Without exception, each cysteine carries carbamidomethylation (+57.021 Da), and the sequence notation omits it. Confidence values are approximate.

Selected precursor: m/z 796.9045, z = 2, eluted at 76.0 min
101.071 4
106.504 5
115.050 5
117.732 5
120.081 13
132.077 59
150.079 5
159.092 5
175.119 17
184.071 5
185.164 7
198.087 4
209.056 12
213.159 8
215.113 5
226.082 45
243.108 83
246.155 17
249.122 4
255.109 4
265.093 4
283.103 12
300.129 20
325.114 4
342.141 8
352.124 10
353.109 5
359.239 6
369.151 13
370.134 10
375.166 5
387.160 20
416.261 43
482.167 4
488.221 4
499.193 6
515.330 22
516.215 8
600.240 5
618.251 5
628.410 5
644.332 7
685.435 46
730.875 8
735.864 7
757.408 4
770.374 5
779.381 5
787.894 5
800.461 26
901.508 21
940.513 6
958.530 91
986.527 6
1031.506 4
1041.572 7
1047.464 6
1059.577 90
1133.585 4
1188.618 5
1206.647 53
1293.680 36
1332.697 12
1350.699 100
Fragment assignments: {"101.071": "immonium Q", "120.081": "immonium F", "175.119": "y1", "185.164": "int LV-CO", "213.159": "int LV", "215.113": "a2", "226.082": "b2-NH3", "243.108": "b2", "246.155": "y2", "249.122": "int FT", "283.103": "b3-NH3", "300.129": "b3", "359.239": "y3", "369.151": "b4-H2O", "370.134": "b4-NH3", "387.160": "b4", "416.261": "y4", "515.330": "y5", "516.215": "b5-H2O", "618.251": "b6-NH3", "628.410": "y6", "685.435": "y7", "730.875": "y15-H2O^2", "787.894": "parent-H2O^2", "800.461": "y8", "901.508": "y9", "940.513": "y10-H2O", "958.530": "y10", "1041.572": "y11-H2O", "1059.577": "y11", "1206.647": "y12", "1293.680": "y13", "1332.697": "y14-H2O", "1350.699": "y14"}
Interpretation: NQGSFTGTDGLVGLAR, near certain
Calculated mass: 1591.7954 Da | Cleavages seen: 14 of 15 | Stretches of unproven order: N1-Q2

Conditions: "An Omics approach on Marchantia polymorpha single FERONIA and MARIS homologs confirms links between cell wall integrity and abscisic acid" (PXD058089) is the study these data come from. Sample source (organism): Marchantia polymorpha. Experimental condition: run type: fraction series; material: thallus with rhizoids; pooled conditions: Tak-1, Tak-2, Mpfer-1, Mpmri-1; extract: strong cation exchange fractionation; fraction: SCX fraction 5. The proteins were cleaved with trypsin. Measured on Q Exactive Plus (HCD).